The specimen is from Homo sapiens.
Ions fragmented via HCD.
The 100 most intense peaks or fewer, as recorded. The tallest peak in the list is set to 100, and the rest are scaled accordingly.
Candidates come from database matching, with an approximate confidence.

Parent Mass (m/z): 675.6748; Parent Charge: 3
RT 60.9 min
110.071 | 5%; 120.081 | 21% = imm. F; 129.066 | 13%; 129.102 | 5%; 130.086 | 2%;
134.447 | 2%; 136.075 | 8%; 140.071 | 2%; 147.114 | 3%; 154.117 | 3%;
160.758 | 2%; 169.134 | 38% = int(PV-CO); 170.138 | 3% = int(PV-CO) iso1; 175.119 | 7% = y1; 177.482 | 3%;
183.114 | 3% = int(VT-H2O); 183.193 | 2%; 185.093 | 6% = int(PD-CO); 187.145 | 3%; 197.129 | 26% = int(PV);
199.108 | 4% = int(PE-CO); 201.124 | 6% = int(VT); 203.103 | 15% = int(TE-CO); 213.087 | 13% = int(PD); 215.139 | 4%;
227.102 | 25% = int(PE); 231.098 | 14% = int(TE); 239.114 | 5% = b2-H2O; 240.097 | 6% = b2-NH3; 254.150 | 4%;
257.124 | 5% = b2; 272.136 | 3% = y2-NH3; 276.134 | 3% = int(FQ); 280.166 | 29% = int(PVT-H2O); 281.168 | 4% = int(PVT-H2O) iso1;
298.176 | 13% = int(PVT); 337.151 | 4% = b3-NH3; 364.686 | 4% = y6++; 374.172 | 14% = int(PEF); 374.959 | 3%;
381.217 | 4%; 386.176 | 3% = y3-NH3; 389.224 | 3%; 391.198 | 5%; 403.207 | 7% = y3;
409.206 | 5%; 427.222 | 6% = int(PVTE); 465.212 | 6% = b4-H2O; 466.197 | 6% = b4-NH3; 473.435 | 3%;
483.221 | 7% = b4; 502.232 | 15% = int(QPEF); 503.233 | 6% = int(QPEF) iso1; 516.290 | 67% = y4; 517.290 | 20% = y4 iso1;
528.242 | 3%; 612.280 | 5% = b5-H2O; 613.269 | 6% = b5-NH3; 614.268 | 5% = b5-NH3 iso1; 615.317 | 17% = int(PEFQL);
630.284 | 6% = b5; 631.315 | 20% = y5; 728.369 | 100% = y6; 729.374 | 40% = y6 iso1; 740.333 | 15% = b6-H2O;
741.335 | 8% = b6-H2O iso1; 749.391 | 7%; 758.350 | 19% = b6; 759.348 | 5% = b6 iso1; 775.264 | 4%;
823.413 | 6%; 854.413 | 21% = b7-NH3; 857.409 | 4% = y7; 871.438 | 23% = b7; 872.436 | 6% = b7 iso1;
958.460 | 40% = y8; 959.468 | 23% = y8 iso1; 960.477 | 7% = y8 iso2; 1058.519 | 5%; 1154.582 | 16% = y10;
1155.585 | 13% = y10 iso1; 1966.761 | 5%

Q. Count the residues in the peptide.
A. It has 17 residues.

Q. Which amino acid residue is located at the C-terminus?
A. It is arginine (R).

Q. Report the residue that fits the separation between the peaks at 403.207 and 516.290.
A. For a gap of 113.083, the match is leucine or isoleucine (L/I), with residue mass 113.084.

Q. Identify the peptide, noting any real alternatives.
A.
  QQPEFQLPVTEPDINNR [very strong]

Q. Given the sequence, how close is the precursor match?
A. Calculated m/z: 675.6727; error: +3.1 ppm.

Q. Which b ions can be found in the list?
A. b2, b4, b5, b6 and b7.